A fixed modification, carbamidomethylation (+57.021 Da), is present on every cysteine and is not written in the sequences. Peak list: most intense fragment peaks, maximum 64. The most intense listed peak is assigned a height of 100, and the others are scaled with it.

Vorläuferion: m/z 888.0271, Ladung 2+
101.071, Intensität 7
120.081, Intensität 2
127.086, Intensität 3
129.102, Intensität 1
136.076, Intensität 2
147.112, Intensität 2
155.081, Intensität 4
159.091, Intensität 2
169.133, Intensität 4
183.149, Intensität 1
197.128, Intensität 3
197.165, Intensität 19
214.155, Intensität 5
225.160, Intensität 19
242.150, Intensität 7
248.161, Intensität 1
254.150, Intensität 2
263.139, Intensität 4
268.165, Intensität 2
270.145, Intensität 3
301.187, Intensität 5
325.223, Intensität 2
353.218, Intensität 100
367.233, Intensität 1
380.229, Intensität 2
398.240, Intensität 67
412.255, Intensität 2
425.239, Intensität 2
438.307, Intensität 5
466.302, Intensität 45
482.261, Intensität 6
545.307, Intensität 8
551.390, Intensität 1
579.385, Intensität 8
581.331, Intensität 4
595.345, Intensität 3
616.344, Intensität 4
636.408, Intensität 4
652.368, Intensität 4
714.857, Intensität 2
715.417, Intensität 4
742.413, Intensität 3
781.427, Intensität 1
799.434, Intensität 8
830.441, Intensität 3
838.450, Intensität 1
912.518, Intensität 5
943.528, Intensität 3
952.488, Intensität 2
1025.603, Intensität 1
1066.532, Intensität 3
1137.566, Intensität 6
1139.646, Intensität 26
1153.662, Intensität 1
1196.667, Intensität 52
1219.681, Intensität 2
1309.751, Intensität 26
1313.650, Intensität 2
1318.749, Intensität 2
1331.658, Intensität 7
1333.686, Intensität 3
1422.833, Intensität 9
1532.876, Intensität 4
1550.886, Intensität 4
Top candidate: [Delta:H(2)C(2)]-VVQIIGPVLDVAFPPGK (prob. 90%)
Modified residues: an acetaldehyde adduct on the N-terminus
Monoisotopic mass: 1774.0393 Da
Observed mass: 1774.040 Da
Assignments: 353.218 b(3); 398.240 y(4); 1196.667 y(12); 466.302 b(4); 1139.646 y(11); 1309.751 y(13); 225.160 b(2); 197.165 a(2); 1422.833 y(14); 545.307 y(5); 579.385 b(5); 242.150 internal-QI; 101.071 immonium Q; 214.155 internal-QI-CO; 438.307 a(4); 301.187 y(3); 1532.876 y(15)-H2O; 616.344 y(6); 155.081 internal-GP; 636.408 b(6); 1550.886 y(15); 715.417 y(7); 169.133 internal-PV-CO; 830.441 y(8); 595.345 internal-PVLDVA; 943.528 y(9); 197.128 internal-PV; 127.086 internal-GP-CO; 380.229 y(4)-H2O; 425.239 internal-PVLD; 120.081 immonium F; 325.223 a(3); 147.112 y(1); 254.150 internal-GPV; 268.165 internal-IGP; 412.255 internal-QIIG; 367.233 internal-IGPV; 129.102 y(1)-H2O; 551.390 a(5)

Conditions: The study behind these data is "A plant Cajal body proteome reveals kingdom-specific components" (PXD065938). The sample under study is from Nicotiana benthamiana. Protein digestion was performed with trypsin. Fragment m/z values are singly charged equivalents where a charge could be assigned, and as recorded otherwise.